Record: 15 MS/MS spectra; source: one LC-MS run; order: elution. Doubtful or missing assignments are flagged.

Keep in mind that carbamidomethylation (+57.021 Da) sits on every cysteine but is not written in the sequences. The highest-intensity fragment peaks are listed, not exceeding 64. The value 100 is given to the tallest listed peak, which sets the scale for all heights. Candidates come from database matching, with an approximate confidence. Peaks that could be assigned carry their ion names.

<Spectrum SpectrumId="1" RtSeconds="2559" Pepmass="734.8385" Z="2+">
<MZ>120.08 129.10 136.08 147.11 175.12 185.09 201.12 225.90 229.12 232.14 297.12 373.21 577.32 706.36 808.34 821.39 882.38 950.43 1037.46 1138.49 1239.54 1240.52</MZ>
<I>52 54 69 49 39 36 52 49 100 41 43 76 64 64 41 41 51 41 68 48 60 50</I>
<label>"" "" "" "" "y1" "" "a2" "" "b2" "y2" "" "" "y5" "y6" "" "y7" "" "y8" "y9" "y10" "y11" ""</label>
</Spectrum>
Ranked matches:
- VETTSEDEMTIGR isolated at M+1	0.99

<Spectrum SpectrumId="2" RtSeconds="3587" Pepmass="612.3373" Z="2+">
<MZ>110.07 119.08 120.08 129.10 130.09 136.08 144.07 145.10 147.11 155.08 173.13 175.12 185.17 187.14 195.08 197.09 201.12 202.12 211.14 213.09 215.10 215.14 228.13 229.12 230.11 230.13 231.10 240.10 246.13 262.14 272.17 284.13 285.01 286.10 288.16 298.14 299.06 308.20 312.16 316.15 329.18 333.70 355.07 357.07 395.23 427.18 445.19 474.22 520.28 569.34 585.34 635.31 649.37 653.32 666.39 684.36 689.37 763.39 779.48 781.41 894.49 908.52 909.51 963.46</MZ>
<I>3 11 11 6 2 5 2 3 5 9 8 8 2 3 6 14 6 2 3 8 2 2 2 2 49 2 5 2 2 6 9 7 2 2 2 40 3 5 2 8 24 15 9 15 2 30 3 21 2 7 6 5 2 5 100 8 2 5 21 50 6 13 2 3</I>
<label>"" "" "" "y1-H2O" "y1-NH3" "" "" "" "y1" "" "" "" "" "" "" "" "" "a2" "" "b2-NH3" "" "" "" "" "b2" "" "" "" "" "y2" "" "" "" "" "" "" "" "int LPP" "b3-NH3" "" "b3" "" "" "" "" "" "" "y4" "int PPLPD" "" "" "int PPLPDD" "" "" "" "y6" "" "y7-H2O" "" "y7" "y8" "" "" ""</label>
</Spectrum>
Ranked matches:
- TQVLPPLPDDK isolated at M+1	0.99

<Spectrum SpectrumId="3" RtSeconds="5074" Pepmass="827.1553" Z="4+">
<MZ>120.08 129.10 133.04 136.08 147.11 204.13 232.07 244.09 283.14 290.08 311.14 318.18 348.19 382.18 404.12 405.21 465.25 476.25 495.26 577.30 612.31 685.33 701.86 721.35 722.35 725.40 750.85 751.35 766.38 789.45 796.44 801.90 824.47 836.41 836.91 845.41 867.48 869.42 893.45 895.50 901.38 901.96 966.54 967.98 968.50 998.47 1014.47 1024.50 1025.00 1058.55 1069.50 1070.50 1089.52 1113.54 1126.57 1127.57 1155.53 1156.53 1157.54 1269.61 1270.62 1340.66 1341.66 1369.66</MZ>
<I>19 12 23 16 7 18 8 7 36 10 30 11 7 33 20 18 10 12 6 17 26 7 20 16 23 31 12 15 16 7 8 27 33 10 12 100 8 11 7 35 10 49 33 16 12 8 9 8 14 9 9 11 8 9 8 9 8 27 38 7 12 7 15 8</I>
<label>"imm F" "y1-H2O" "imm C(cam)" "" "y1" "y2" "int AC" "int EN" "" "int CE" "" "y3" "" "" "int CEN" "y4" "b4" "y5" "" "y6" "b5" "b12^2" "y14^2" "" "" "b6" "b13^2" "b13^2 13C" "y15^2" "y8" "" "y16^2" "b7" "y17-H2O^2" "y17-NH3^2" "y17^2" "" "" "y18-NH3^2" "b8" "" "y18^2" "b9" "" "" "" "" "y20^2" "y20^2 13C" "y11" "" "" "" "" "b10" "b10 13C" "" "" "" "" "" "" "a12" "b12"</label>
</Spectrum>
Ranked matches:
- VEVHFIVAACENMISAEGMRPGDIVTASNGK isolated at M+3	0.99

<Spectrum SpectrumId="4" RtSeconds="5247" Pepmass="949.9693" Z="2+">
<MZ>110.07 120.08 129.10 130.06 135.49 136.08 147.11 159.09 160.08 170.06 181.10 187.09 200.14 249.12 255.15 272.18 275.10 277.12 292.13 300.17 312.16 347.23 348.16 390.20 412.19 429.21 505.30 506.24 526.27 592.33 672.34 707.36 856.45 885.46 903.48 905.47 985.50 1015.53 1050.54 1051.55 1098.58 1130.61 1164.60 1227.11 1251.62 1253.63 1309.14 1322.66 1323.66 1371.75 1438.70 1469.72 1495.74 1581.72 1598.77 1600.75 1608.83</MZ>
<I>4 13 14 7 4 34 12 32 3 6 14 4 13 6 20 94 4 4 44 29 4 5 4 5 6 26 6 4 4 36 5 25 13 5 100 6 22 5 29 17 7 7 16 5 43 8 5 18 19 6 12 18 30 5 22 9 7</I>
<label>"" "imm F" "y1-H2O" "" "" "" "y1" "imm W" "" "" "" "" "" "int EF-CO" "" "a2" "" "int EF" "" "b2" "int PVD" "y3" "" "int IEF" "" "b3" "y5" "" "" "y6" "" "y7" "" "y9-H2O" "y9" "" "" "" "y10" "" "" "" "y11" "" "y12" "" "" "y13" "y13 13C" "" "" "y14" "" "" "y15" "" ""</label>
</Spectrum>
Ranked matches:
- WIEFASNFPVDSGTSLK isolated at M+1	0.99

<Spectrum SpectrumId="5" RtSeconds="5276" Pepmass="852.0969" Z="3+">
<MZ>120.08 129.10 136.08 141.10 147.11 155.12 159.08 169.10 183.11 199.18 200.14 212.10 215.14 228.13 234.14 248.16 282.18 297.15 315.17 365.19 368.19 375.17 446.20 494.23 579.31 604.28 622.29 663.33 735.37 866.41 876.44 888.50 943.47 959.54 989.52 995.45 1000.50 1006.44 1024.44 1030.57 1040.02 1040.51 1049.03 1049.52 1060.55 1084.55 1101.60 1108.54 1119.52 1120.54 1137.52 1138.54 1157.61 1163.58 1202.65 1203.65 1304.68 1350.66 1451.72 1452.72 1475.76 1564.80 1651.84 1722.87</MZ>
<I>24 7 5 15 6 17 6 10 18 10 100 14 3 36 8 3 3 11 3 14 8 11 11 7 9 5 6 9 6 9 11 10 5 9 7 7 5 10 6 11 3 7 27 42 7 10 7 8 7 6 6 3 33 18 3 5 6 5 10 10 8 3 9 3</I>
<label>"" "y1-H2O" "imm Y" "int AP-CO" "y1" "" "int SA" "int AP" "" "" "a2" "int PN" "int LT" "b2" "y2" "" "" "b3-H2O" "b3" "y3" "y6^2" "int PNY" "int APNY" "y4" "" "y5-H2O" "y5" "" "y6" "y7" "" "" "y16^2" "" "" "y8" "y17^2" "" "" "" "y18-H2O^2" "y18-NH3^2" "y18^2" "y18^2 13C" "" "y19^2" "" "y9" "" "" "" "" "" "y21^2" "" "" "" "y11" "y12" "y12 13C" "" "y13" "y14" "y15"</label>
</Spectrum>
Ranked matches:
- NISAAPNYASLTNKLEMLQEMSK isolated at M+1	0.99

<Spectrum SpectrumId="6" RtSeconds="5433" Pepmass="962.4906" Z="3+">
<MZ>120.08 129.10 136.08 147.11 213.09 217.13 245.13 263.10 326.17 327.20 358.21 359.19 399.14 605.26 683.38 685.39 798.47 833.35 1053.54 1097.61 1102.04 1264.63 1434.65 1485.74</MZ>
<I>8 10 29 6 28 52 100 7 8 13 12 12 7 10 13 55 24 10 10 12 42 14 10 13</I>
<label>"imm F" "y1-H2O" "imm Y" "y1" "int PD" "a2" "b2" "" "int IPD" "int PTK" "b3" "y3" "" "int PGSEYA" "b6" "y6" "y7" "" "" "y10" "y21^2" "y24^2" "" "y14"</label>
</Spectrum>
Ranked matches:
- PFIPDIPGSEYAIDSDAALDLPTKPDK	0.90

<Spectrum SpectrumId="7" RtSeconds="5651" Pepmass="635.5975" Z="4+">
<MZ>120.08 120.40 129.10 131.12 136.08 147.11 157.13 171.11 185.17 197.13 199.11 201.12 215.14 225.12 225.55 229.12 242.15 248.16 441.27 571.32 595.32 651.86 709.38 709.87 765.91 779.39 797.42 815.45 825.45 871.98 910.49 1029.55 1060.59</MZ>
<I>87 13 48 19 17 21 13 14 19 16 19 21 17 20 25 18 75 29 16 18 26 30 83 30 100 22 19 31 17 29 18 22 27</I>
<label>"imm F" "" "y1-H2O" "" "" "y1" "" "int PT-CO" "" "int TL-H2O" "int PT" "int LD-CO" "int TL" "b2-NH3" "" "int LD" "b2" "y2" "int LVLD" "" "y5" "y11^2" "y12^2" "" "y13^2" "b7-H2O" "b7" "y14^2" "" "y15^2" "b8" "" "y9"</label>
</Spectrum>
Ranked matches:
- IQLDEPTLVLDLESHKLEAFTK	0.90

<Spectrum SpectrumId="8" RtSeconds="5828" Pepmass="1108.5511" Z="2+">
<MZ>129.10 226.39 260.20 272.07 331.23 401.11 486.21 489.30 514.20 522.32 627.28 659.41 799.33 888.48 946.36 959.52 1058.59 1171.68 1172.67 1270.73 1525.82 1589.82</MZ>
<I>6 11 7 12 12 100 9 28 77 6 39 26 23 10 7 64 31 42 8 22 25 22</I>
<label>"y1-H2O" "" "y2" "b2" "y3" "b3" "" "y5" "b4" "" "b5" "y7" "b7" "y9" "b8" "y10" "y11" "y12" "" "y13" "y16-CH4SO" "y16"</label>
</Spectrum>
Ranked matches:
- CQ[Ammonia-loss]ELIDGM[Oxidation]VLVANDGISAAIK	0.75
- something else	0.25

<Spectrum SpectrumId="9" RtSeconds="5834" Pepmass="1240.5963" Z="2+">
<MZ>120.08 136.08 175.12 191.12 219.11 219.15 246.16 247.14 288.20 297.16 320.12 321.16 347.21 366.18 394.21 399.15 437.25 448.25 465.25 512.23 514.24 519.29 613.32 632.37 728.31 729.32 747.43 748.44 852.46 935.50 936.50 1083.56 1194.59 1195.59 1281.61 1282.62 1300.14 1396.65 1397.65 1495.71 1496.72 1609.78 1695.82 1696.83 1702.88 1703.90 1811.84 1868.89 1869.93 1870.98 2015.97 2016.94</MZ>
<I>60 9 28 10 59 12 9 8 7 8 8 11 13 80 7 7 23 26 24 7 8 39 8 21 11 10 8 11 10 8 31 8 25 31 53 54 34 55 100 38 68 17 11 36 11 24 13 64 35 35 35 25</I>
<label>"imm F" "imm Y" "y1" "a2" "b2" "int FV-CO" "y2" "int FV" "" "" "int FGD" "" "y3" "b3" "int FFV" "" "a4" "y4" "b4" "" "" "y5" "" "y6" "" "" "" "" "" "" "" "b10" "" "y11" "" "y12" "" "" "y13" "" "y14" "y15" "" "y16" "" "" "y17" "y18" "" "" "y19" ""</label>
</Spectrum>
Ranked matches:
- AFFVFGDSLVDSGNN[Deamidated]NYLATTAR	0.25
- AFFVFGDSLVDSGNNN[Deamidated]YLATTAR	0.20
- AFFVFGDSLVDSGN[Deamidated]NNYLATTAR	0.20
- something else	0.35
Same sequence; the site is what is uncertain.

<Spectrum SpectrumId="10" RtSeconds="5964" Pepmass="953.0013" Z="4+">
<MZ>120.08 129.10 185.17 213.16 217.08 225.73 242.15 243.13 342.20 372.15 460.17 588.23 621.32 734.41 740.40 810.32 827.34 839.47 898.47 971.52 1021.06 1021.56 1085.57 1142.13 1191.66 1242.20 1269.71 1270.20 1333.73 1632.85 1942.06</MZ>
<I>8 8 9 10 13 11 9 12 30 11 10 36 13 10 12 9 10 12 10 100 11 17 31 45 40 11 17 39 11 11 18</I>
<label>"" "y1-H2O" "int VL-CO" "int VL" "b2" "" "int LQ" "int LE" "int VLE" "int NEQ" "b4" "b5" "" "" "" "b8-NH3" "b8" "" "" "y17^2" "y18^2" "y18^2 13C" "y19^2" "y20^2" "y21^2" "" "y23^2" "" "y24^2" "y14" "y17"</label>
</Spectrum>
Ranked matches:
- SENEQPAATTLQGVVLEVPVIDLSKVDDDEEKLVK isolated at M+1	0.90

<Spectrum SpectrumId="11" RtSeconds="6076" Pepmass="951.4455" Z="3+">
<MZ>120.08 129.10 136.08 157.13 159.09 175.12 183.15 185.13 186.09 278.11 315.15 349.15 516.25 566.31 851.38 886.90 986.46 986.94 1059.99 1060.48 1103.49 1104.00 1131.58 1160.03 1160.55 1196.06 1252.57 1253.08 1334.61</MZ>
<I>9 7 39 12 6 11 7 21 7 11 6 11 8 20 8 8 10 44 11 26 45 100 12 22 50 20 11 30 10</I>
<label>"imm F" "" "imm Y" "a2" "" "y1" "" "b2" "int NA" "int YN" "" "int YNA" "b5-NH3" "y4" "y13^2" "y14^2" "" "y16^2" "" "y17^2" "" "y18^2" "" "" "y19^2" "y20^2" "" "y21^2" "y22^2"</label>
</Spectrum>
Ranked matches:
- ALYNALSFAQ[Deamidated]ANFNNDMERDFIMR	0.55
- ALYNALSFAQANFNN[Deamidated]DMERDFIMR	0.10
- ALYNALSFAQANFN[Deamidated]NDMERDFIMR	0.10
- ALYNALSFAQAN[Deamidated]FNNDMERDFIMR	0.10
- something else	0.15
Same sequence; the site is what is uncertain.

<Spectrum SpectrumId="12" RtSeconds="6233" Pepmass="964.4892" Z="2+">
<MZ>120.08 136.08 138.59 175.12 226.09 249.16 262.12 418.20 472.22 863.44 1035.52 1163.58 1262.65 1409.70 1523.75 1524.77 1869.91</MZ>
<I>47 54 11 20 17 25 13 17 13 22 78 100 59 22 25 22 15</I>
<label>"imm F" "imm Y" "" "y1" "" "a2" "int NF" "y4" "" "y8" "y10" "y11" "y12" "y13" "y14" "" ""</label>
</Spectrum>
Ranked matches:
- YLQNFVQATFNALGADR	0.99

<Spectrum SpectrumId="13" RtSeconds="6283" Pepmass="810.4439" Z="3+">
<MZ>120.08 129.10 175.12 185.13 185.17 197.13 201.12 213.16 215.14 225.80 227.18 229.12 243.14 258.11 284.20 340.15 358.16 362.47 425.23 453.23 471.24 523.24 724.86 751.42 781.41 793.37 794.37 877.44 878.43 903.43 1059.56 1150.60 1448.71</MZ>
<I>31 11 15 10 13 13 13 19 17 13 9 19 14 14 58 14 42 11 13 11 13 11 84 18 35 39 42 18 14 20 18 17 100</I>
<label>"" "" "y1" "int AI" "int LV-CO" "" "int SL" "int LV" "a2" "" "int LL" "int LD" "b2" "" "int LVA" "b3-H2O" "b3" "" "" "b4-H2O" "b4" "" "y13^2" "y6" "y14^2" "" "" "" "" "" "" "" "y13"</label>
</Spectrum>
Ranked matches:
- ELDLLVAILPDNNGSLYGDLKR isolated at M+1	0.90

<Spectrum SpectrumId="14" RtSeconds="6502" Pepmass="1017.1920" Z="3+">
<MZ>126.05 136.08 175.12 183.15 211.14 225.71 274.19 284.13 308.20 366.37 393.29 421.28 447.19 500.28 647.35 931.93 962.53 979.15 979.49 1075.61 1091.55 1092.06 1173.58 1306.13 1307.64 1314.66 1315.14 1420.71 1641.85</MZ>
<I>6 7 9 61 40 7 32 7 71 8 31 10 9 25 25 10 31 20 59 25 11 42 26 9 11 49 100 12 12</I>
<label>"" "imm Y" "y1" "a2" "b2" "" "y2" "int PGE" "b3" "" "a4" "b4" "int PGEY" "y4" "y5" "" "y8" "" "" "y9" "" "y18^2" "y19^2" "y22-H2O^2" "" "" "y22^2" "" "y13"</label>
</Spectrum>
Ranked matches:
- LPPIPGEYPTLN[Deamidated]DWENHLTTIFPEVR	0.45
- LPPIPGEYPTLNDWENHLTTIFPEVR isolated at M+1	0.20
- LPPIPGEYPTLNDWEN[Deamidated]HLTTIFPEVR	0.20
The 1 Da shift has two readings: isotope or deamidation.

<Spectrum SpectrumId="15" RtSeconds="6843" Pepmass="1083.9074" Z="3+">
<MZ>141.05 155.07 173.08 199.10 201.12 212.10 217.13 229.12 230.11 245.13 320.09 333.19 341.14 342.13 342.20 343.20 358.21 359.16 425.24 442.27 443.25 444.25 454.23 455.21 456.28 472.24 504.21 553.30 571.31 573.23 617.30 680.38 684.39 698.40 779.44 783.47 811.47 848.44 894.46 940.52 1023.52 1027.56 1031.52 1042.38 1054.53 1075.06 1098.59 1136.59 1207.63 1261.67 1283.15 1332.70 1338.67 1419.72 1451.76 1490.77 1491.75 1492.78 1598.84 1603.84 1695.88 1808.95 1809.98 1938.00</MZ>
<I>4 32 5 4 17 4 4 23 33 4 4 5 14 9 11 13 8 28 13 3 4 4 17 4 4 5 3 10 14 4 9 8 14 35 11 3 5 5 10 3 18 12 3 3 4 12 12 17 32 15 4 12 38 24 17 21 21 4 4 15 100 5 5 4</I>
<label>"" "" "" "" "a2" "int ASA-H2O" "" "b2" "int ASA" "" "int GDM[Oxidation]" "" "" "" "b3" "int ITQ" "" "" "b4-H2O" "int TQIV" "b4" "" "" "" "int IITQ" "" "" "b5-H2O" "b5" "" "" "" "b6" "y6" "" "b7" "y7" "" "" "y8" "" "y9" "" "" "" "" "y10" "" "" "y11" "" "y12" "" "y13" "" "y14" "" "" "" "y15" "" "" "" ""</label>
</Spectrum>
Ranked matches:
- DIITQIVSASIAGDM[Oxidation]ILASAYASELPHFGLK isolated at M+2	0.99

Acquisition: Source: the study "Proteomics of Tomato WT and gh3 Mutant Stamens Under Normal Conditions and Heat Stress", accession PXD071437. The material is from Solanum lycopersicum. Sample details: strain: Micro-Tom; material: stamens from 10 mm floral buds. Cleaved with trypsin. Data acquired on Q Exactive.